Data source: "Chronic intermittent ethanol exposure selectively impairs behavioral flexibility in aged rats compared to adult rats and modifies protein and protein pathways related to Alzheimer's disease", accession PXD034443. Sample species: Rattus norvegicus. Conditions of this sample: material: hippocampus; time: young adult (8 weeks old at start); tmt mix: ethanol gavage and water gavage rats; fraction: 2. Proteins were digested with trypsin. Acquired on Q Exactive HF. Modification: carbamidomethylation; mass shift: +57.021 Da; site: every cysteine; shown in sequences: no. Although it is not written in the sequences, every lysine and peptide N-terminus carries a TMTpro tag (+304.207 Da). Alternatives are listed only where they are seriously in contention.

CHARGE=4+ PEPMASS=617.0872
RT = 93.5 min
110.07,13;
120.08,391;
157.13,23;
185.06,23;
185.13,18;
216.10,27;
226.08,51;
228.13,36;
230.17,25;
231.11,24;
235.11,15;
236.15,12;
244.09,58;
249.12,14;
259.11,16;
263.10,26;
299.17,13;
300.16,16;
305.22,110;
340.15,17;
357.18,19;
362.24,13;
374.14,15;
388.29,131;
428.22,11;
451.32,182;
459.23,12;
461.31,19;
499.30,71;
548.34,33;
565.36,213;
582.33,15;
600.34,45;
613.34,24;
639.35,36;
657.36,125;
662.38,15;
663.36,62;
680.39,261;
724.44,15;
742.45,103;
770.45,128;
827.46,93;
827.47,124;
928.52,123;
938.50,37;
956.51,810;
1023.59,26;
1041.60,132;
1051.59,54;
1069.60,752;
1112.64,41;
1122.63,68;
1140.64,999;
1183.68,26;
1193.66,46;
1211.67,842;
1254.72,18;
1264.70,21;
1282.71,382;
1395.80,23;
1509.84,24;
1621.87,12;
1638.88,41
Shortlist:
- GHTGIGELAAALNEFDNK (99%)
Calculated monoisotopic mass: 2464.3207 Da | Error: -0.4 ppm | Intensity explained: 94% | Measured neutral mass: 2464.320 Da
Annotation: imm H at 110.07; imm F at 120.08; internal LA-CO at 157.13; internal LA at 185.13; internal NE-CO at 216.10; internal NE-H2O at 226.08; internal LN at 228.13; internal FD-CO at 235.11; internal NE at 244.09; internal FD at 263.10; internal ALN at 299.17; internal IGE at 300.16; whole tag at 305.22; internal LNE at 357.18; b1+ at 362.24; internal ALNE at 428.22; y1+ at 451.32; b2+ at 499.30; y2-NH3+ at 548.34; y2+ at 565.36; b3-H2O+ at 582.33; b3+ at 600.34; b4-H2O+ at 639.35; b4+ at 657.36; y3-H2O+ at 662.38; y3+ at 680.39; a5+ at 742.45; b5+ at 770.45; y4+ at 827.46; b6+ at 827.47; a7+ at 928.52; b7-H2O+ at 938.50; b7+ at 956.51; a8+ at 1041.60; b8-H2O+ at 1051.59; b8+ at 1069.60; a9+ at 1112.64; b9-H2O+ at 1122.63; b9+ at 1140.64; a10+ at 1183.68; b10-H2O+ at 1193.66; b10+ at 1211.67; a11+ at 1254.72; b11-H2O+ at 1264.70; b11+ at 1282.71; b12+ at 1395.80; b13+ at 1509.84; b14-NH3+ at 1621.87; b14+ at 1638.88